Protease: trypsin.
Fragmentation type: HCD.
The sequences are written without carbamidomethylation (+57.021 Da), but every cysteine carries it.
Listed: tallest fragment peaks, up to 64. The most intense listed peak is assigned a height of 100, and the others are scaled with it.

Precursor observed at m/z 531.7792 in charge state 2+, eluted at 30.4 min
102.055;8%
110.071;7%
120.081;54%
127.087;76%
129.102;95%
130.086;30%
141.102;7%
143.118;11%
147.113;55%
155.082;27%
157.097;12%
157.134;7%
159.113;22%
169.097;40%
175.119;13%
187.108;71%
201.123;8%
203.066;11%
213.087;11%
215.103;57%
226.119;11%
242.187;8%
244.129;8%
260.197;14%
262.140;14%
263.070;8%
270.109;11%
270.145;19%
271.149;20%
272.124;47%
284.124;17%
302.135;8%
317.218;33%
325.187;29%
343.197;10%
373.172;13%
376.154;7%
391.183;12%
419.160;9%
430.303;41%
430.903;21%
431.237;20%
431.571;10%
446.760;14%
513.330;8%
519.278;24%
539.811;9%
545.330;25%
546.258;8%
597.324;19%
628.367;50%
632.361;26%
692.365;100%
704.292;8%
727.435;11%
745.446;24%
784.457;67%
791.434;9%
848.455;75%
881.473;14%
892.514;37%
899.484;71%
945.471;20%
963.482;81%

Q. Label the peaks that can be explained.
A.
y1-18 129.102
y1-17 130.086
y1 147.113
a2 187.108
b2 215.103
y2-18 242.187
a3 244.129
y2 260.197
b3 272.124
y3 317.218
M[Oxidation]DL internal 376.154
DGVM[Oxidation] internal 419.160
y4 430.303
y5 545.330
y6-64 628.367
y6 692.365
y7-64 727.435
y8-64 784.457
y7 791.434
y8 848.455
y9-64 899.484
y9-18 945.471
y9 963.482

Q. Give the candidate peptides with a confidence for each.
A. {"VDGVM[Oxidation]DLGIK": "99%"}

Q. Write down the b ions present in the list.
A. b2 and b3.